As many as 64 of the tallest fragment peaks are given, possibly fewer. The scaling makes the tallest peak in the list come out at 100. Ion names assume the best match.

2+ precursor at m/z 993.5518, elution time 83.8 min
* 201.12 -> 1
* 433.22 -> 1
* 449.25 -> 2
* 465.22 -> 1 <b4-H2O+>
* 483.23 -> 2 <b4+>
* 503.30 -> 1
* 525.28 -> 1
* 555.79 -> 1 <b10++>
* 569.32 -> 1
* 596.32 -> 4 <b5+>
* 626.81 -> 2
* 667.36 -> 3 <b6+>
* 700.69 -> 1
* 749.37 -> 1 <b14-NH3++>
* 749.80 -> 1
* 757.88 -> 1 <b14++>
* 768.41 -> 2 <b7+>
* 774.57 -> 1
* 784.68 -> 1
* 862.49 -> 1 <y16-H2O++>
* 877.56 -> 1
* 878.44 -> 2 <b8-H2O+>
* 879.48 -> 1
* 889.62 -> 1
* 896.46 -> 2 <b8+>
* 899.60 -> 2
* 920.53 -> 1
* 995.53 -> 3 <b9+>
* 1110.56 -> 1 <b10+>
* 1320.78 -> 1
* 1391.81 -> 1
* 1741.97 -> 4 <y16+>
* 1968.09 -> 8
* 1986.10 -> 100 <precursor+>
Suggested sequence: FPTHLATQVDLAYGLVLK, high
Chemical formula: C94H148N22O25
Share of listed intensity explained: 80%
Backbone bonds with an ion: 9 of 17
Protein's organism: Bos taurus

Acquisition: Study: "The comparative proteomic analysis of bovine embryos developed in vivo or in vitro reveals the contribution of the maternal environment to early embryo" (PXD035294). Taxonomy: Bos taurus. Peptides were produced with trypsin as the protease. Measured on timsTOF.